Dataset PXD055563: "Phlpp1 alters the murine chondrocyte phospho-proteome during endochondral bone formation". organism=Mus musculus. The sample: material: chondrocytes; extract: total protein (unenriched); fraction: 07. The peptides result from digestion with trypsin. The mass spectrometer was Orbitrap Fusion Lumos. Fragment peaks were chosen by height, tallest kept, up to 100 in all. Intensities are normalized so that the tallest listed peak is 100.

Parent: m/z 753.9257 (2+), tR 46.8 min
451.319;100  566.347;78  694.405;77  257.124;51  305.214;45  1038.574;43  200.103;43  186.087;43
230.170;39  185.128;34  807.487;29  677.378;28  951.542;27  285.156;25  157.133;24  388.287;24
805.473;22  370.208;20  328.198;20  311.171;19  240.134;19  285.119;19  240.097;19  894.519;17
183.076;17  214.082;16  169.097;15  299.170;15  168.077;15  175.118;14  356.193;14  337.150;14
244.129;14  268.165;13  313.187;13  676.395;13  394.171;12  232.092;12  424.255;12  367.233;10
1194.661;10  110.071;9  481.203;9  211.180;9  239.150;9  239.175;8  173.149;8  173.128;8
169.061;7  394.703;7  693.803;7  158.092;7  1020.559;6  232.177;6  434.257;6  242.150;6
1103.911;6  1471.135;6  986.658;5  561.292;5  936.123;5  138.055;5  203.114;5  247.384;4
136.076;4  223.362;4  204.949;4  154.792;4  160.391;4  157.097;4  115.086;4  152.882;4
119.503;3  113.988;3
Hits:
1) IAQGVSGSIQDK(+304.21) (0.99)
Modifications: a TMTpro tag on K12
Formula: C58[13C]7H112N16[15N]2O22
Precursor error: -0.4 ppm
Intensity explained: 62%
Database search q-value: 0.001
Source protein: Inosine-5'-monophosphate dehydrogenase 1 (Impdh1, P50096)
Location: 439-450
Measured neutral mass: 1505.837 Da
Order not shown by the fragments: I1-A2
Fragment annotation:
451.319	y1
566.347	y2
694.405	y3
807.487	y4
894.519	y5
951.542	y6
1038.574	y7
1194.661	y9
185.128	b2
313.187	b3
370.208	b4
676.395	y3-H2O
677.378	y3-NH3
1020.559	y7-H2O
157.133	a2
157.097	GV internal
158.092	QG-CO internal
186.087	QG internal
200.103	AQ internal
214.082	SGS-H2O internal
232.092	SGS internal
242.150	IQ internal
244.129	GVS internal
257.124	AQG internal
285.156	QGV internal
356.193	AQGV internal
305.214	intact tag